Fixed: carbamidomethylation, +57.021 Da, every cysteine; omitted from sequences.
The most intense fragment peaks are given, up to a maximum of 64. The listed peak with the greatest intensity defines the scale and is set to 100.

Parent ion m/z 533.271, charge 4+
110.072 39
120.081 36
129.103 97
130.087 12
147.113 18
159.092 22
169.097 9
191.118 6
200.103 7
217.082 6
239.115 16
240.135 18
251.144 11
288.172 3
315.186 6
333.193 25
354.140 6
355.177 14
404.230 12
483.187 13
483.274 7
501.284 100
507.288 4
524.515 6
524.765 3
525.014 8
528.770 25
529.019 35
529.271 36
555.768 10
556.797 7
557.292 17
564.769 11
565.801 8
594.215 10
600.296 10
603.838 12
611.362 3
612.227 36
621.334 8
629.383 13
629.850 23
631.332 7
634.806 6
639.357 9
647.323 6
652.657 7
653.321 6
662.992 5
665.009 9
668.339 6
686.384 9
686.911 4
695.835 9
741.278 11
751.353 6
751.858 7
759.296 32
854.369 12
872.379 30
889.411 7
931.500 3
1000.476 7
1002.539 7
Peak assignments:
147.113 y1 +K
333.193 y2 +W
404.230 y3 +A
501.284 y4 +P
251.144 y4^2
629.383 y5 +K
931.500 y8 +SSQ
1002.539 y9 +A
565.801 y10^2 +Q
629.850 y11^2 +K
686.384 y12^2 +L
631.332 y16^3
665.009 y17^3 +T
239.115 b2 +HT
354.140 b3 +D
483.187 b4 +E
612.227 b5 +E
759.296 b6 +F
872.379 b7 +L
1000.476 b8 +K
564.769 b9^2 +Q
600.296 b10^2 +A
751.353 b13^2 +SSQ
129.103 y1-H2O
130.087 y1-NH3
483.274 y4-H2O
556.797 y10-H2O^2
557.292 y10-NH3^2
621.334 y11-NH3^2
594.215 b5-H2O
741.278 b6-H2O
854.369 b7-H2O
555.768 b9-H2O^2
634.806 b11-H2O^2
528.770 prec-H2O^4
529.019 prec-NH3^4
169.097 int PA
200.103 int QA
217.082 int TD
355.177 int PAW
110.072 imm H
120.081 imm F
159.092 imm W
529.271 prec-NH3^4 iso1
751.858 b13^2 iso1
Leading candidate: HTDEEFLKQASSQKPAWK
Match probability: 99%
Runners-up: -
PTMs: none
Monoisotopic mass: 2129.0542 Da
Share of listed intensity explained: 87%
Bonds covered: 15 of 17
From protein: Integrin-linked kinase-associated serine/threonine phosphatase 2C (ILKAP, Q9H0C8)
Location: 197-214
Precursor neutral mass: 2129.055 Da

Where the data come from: The sample was sourced from Homo sapiens. The peptides result from digestion with trypsin. Fragment ions were generated by HCD.